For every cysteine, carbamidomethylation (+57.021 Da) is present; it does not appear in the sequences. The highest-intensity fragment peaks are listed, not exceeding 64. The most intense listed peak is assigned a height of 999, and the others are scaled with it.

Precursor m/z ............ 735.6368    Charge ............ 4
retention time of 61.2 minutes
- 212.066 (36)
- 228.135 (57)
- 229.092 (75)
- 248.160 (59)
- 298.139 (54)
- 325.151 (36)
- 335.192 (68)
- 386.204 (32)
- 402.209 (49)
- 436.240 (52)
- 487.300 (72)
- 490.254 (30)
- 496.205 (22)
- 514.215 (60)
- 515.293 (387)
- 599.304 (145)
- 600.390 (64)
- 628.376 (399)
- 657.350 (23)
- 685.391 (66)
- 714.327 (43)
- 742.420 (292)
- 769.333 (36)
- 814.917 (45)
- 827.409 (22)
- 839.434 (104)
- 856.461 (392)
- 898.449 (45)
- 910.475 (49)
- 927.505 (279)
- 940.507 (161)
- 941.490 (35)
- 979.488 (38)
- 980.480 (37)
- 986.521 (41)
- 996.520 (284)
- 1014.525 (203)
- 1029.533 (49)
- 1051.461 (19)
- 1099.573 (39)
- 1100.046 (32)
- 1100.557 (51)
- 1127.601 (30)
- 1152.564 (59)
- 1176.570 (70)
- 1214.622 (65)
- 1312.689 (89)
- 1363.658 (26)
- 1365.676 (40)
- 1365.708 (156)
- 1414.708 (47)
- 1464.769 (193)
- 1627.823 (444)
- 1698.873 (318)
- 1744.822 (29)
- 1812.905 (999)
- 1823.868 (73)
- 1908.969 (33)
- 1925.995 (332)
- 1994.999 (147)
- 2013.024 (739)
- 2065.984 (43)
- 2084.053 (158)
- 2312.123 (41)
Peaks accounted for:
ion	m/z
y_2 +TK	248.160
y_3 +S	335.192
y_4 +T	436.240
y_5 +Y	599.304
y_6 +D	714.327
y_7 +L	827.409
y_8 +L	940.507
y_10 +PD	1152.564
y_12 +GR	1365.708
y_13 +V	1464.769
y_14 +Y	1627.823
y_15 +A	1698.873
y_16 +N	1812.905
y_17 +I	1925.995
y_18 +S	2013.024
y_19 +A	2084.053
y_20++ +N	1099.573
y_21 +N	2312.123
b_4	402.209
b_5 +I	515.293
b_6 +I	628.376
b_7 +N	742.420
b_8 +N	856.461
b_9 +A	927.505
b_10 +S	1014.525
b_11 +I	1127.601
b_13 +NA	1312.689
y_16-NH3++	898.449
y_17-NH3	1908.969
y_18-H2O	1994.999
b_8-NH3	839.434
b_9-NH3	910.475
b_10-H2O	996.520
a_5	487.300
internal IN	228.135
internal NN	229.092
internal NASI	386.204
Top hit: RGSTIINNASINAYVGRPDLLDYTSTK (99%)
Modifications: none
Calculated monoisotopic mass: 2938.5148 Da
Mass error: +1.1 ppm
Explained intensity: 86%
Cleavages seen: 20 of 26
Taxon: Sordaria macrospora

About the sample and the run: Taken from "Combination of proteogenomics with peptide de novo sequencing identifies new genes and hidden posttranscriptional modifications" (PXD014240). The sample was taken from Sordaria macrospora. Sample conditions: strain: R19027 (wild type); genotype: wild type; genome: PRJNA391581; material: mycelium; time: 7 days; medium: BMM liquid medium; method: trypsin digestion, pH 8. The protein sample was treated with trypsin for digestion.